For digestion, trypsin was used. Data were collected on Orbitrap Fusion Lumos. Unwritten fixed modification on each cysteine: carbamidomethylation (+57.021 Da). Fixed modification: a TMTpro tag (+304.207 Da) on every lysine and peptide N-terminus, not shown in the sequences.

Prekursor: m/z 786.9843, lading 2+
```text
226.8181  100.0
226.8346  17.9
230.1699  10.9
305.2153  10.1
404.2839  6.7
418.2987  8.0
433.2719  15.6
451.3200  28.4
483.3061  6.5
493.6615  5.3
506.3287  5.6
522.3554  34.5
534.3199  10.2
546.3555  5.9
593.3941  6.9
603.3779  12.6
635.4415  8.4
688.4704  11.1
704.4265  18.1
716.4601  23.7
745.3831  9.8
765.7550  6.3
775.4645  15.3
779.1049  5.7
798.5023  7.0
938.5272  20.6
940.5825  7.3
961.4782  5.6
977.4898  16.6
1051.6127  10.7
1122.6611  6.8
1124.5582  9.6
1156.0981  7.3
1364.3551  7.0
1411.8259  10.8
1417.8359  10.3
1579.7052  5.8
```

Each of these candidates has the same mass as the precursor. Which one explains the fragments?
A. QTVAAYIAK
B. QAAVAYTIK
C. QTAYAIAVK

A, sequence QTVAAYIAK.

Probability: 99%
Fragment matches: 305.2153 cleaved tag | 433.2719 b1 | 451.3200 y1 | 506.3287 a2 | 522.3554 y2 | 534.3199 b2 | 635.4415 y3 | 704.4265 b4 | 775.4645 b5 | 798.5023 y4 | 938.5272 b6 | 940.5825 y6 | 1051.6127 b7